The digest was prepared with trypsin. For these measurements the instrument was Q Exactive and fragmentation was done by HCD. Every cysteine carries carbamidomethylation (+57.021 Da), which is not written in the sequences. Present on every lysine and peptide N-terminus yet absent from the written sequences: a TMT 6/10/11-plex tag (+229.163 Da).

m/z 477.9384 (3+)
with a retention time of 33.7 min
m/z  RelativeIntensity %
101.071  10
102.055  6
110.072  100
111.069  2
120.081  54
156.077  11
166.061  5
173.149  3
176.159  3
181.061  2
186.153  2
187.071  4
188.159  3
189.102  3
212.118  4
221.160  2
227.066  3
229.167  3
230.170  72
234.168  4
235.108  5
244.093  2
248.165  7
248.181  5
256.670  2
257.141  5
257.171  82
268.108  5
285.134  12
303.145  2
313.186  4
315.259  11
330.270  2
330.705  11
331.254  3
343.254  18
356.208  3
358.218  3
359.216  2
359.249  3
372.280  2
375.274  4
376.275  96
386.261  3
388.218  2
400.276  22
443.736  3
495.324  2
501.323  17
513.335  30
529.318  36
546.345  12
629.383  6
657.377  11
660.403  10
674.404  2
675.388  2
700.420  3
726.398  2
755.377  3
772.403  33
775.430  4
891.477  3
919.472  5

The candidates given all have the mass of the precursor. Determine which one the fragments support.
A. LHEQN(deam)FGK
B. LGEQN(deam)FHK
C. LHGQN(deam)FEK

Chosen: B (LGEQN(deam)FHK). Ion matches (b and y): 2 for A, 13 for B and 2 for C.

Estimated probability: 99%
Fragment annotation: immonium Q = 101.07, immonium E = 102.06, immonium H = 110.07, immonium F = 120.08, int GE = 187.07, cleaved tag = 230.17, int QN(deam) = 244.09, int FH-CO = 257.14, y2++ = 257.17, int FH = 285.13, a1 = 315.26, y3++ = 330.71, b1 = 343.25, y1-NH3 = 359.25, a2 = 372.28, y1 = 376.28, y4++ = 388.22, b2 = 400.28, y5-NH3++ = 443.74, y2-H2O = 495.32, a3 = 501.32, y2 = 513.34, b3 = 529.32, a4 = 629.38, b4 = 657.38, y3 = 660.40, b5-NH3 = 755.38, b5 = 772.40, y4 = 775.43, a6 = 891.48, b6 = 919.47